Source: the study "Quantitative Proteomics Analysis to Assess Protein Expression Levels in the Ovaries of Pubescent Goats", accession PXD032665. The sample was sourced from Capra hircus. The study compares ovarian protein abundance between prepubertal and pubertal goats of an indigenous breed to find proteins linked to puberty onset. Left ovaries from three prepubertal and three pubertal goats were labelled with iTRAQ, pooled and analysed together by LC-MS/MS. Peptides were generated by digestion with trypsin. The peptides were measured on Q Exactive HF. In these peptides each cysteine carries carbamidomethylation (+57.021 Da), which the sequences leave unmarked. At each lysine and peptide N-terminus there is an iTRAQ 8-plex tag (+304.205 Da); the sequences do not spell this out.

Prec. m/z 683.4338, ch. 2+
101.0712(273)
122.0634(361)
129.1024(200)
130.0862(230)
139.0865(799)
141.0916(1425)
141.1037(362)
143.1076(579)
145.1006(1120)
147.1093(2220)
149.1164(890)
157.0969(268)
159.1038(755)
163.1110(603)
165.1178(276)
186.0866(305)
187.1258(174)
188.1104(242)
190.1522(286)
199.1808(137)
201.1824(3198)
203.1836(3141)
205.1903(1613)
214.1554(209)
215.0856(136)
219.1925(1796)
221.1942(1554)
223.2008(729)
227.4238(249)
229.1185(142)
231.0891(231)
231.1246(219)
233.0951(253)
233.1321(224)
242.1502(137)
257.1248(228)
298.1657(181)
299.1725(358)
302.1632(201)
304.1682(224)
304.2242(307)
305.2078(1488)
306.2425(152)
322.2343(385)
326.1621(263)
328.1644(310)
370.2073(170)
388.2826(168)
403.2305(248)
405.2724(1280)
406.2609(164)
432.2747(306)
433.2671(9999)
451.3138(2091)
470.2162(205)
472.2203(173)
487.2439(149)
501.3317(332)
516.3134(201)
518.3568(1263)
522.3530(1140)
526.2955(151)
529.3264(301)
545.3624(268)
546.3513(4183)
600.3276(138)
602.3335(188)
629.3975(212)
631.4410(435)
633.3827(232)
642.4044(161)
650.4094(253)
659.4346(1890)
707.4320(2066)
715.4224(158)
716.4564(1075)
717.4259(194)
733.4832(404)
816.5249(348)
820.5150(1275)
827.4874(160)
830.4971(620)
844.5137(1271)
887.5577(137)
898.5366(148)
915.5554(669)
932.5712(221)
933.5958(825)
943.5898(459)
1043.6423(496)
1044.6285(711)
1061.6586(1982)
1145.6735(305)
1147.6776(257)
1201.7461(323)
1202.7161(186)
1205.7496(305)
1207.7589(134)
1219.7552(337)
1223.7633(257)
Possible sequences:
#1 QIIGQAK	0.99
Modified residues: only the fixed ones | Formula: C47[13C]14H108N16[15N]2O16 | Precursor error: -5.2 ppm | Intensity explained: 47% | Bonds covered: 6 of 6 | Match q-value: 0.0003
Ions assigned:
* 101.0712 = imm Q
* 186.0866 = int. GQ
* 257.1248 = int. GQA
* 305.2078 = tag ion
* 370.2073 = int. IGQA
* 405.2724 = a(1)
* 433.2671 = b(1)
* 451.3138 = y(1)
* 518.3568 = a(2)
* 522.3530 = y(2)
* 529.3264 = b(2)-17
* 546.3513 = b(2)
* 631.4410 = a(3)
* 633.3827 = y(3)-17
* 642.4044 = b(3)-17
* 650.4094 = y(3)
* 659.4346 = b(3)
* 707.4320 = y(4)
* 716.4564 = b(4)
* 820.5150 = y(5)
* 827.4874 = b(5)-17
* 844.5137 = b(5)
* 887.5577 = a(6)
* 915.5554 = b(6)
* 933.5958 = y(6)